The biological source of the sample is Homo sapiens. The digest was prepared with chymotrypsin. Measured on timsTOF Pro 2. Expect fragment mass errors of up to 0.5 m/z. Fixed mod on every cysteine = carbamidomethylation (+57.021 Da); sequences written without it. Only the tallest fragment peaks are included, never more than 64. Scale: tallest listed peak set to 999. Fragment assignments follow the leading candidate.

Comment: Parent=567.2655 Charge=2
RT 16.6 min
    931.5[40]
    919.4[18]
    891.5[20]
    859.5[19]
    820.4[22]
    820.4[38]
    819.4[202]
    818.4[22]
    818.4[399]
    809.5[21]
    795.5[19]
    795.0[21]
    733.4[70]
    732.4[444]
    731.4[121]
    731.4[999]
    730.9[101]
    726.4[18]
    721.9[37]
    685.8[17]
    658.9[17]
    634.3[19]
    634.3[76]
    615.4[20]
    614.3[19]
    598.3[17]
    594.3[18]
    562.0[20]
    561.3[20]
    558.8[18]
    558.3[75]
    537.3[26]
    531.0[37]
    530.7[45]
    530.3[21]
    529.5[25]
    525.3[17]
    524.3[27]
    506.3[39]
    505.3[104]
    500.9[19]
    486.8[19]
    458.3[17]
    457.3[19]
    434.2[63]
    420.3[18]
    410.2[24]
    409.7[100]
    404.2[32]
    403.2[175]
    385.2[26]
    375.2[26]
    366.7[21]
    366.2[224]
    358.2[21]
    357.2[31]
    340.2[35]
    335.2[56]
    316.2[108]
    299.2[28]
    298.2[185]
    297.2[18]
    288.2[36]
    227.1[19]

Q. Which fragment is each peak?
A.
  335.2 y2 +RC
  434.2 y3 +V
  505.3 y4 +A
  634.3 y5 +E
  731.4 y6 +P
  366.2 y6^2
  818.4 y7 +S
  409.7 y7^2
  931.5 y8 +L
  316.2 b3 +DSL
  403.2 b4 +S
  298.2 b3-18
  385.2 b4-18
  288.2 a3
  375.2 a4
  558.3 prec-18^2
  404.2 b4 iso1
  506.3 y4 iso1

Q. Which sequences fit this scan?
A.
  DSLSPEAVRC [very strong]

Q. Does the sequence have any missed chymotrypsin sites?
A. 1, located after L3.

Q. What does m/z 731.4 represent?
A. The identity of the m/z 731.4 peak is y6: the last 6 residues (PEAVRC), charge 1+.

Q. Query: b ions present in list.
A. b3 and b4.